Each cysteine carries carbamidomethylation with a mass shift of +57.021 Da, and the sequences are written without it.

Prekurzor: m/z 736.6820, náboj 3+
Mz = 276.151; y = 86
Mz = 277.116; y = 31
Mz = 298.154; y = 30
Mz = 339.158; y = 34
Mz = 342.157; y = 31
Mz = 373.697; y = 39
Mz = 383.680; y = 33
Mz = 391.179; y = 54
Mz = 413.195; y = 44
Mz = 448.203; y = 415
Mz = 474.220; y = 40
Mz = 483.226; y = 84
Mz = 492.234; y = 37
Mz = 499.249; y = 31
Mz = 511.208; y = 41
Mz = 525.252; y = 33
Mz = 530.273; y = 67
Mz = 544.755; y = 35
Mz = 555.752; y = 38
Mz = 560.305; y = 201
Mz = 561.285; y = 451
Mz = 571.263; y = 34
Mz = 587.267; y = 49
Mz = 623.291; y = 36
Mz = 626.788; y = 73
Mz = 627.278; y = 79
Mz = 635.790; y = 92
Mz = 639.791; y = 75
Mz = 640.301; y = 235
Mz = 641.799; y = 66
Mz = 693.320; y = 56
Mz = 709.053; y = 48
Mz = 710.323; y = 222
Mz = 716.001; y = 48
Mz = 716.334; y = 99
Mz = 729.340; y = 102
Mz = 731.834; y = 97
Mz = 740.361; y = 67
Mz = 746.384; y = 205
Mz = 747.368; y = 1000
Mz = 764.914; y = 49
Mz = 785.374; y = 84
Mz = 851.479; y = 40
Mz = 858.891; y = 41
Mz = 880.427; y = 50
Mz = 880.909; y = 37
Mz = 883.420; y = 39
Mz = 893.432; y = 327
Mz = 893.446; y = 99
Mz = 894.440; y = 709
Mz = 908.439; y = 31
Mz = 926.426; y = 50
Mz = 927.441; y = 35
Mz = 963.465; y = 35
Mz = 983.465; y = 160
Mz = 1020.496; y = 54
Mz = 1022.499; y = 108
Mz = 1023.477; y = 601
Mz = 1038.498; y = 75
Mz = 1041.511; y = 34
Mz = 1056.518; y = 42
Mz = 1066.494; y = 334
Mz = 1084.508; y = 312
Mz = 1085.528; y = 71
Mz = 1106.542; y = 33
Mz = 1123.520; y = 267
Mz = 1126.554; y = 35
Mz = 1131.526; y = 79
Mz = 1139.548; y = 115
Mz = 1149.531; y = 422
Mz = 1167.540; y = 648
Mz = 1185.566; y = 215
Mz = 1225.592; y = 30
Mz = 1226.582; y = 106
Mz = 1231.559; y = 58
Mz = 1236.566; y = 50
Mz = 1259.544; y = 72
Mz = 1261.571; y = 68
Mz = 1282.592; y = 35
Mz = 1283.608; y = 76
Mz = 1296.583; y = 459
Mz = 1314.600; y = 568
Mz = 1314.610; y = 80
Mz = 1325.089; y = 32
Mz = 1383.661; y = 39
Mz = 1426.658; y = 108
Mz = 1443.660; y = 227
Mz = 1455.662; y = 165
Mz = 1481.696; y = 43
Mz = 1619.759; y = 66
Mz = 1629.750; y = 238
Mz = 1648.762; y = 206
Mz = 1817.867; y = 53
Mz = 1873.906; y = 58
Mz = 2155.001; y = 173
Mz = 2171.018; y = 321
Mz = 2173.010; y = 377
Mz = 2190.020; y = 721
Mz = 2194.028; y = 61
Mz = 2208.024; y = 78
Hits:
1) EGFGHLSPTGTTEFWLGN[+0.9840]EK (prob. 95%)
Modified residues: deamidation on N18 | Elemental formula: C100H142N24O33 | Theoretical neutral mass: 2207.0171 Da | Share of listed intensity explained: 53% | Bond coverage: 11 of 19 | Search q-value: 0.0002 | Protein match: Fibrinogen gamma chain (FGG, P02679) | Location: 239-258 | Taxon: Homo sapiens | Observed mass: 2207.024 Da | Stretches of unproven order: E1-P8, E19-K20
Peak annotations:
276.151,y2
277.116,int(EF)
342.157,int(FGH)
391.179,y3
413.195,b8(2+)
448.203,y4
483.226,b10-H2O(2+)
492.234,b10(2+)
561.285,y5
587.267,int(PTGTTE)
623.291,b6-H2O
641.799,y11(2+)
710.323,b7-H2O
731.834,y13-H2O(2+)
747.368,y6
880.909,b16(2+)
894.440,y7
908.439,b9-H2O
926.426,b9
983.465,b10
1023.477,y8
1056.518,a11
1066.494,b11-H2O
1084.508,b11
1167.540,b12-H2O
1185.566,b12
1225.592,y10
1282.592,y11
1296.583,b13-H2O
1314.600,b13
1383.661,y12
1443.660,b14-H2O
1629.750,b15-H2O
1817.867,b17
2208.024,p

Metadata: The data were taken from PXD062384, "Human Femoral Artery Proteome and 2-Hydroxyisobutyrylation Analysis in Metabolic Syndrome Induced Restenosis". The sample material stems from Homo sapiens. Digestion of the proteins employed trypsin. Instrument of acquisition: timsTOF Pro. Note that fragments of known charge are reported as if singly charged.